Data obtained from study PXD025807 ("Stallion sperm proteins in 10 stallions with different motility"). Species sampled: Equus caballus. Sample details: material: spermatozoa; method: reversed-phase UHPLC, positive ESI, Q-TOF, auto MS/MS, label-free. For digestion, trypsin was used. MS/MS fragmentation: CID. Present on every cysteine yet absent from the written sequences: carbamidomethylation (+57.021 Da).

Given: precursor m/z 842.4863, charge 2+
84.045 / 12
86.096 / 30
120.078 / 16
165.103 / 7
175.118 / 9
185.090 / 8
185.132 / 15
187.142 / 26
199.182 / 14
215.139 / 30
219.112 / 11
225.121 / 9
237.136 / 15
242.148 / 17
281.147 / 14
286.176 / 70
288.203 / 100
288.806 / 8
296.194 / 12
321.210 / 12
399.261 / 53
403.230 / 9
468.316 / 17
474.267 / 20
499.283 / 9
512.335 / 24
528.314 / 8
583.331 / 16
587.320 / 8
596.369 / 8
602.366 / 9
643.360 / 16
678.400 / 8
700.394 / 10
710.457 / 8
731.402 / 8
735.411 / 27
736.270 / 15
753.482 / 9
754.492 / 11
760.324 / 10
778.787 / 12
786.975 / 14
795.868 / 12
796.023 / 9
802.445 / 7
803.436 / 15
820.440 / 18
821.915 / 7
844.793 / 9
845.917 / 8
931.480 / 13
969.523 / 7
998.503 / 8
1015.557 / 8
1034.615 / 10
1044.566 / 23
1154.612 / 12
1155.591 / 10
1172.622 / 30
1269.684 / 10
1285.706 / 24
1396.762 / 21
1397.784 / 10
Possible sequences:
- TLAILQIEAEKADLR (confidence 99%)
Formula: C74H130N20O24
Precursor mass error: +0.8 ppm
Species: Equus caballus
Observed mass: 1682.958 Da
What each peak is:
immonium E-H2O 84.045
immonium L/I 86.096
y1 175.118
a2 187.142
b2 215.139
internal-LQ 242.148
b3 286.176
y2 288.203
b4 399.261
y3 403.230
internal-ILQI 468.316
y4 474.267
b5 512.335
y5 602.366
y11 2+ 643.360
y6 731.402
y13 2+ 735.411
b7 753.482
y7 802.445
y8 931.480
y9 1044.566
y10-H2O 1154.612
y10-NH3 1155.591
y10 1172.622
y11 1285.706
b13 1396.762